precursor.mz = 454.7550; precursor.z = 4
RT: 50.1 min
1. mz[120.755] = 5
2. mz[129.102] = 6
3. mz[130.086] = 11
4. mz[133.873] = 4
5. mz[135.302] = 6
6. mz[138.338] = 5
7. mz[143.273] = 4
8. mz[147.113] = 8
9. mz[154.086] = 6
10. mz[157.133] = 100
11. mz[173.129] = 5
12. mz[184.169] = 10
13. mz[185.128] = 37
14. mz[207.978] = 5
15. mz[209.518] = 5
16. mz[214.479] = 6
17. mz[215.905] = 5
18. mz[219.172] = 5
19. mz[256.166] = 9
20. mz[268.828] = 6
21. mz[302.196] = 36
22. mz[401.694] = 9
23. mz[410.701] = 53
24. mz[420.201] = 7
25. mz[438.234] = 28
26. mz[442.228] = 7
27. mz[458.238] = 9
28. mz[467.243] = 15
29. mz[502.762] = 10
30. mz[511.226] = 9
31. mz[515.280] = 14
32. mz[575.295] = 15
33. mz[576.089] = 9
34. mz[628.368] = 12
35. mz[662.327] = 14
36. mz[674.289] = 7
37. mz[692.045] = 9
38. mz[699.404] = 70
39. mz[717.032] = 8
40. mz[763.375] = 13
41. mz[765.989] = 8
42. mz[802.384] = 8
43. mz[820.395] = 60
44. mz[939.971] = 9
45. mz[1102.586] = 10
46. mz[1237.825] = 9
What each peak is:
y1 +K	147.11
y4 +GAY	438.23
y5 +H	575.30
y6 +S	662.33
y7 +T	763.38
y8 +G	820.40
y8²⁺	410.70
y9²⁺ +I	467.24
y10²⁺ +A	502.76
b5	515.28
b6 +L	628.37
b7 +A	699.40
y1-H2O	129.10
y1-NH3	130.09
y8-H2O	802.38
y8-H2O²⁺	401.69
y9-H2O²⁺	458.24
internal AL-CO	157.13
internal AL	185.13
internal ALA	256.17
Sequences that fit:
- TKVDALAIAIGTSHGAYK (confident)
Mods: none
Formula: C81H134N22O25
Precursor mass error: +1.0 ppm
Backbone bonds with an ion: 11 of 17
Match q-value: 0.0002
Order not fixed by the main ion series: T1-A5, G15-Y17

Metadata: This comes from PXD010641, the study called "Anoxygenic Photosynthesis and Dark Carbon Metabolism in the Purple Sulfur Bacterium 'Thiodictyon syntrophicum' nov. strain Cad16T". organism=Candidatus Thiodictyon syntrophicum str. Cad16. Sample details: strain: Cad16T; genome: GCA_002813775.1; material: cells from in situ dialysis bag culture; medium: autotrophic Pfennig's medium II; setting: Lake Cadagno chemocline, in situ. Protease for the digest: trypsin. Fragmentation: HCD; instrument: Q Exactive.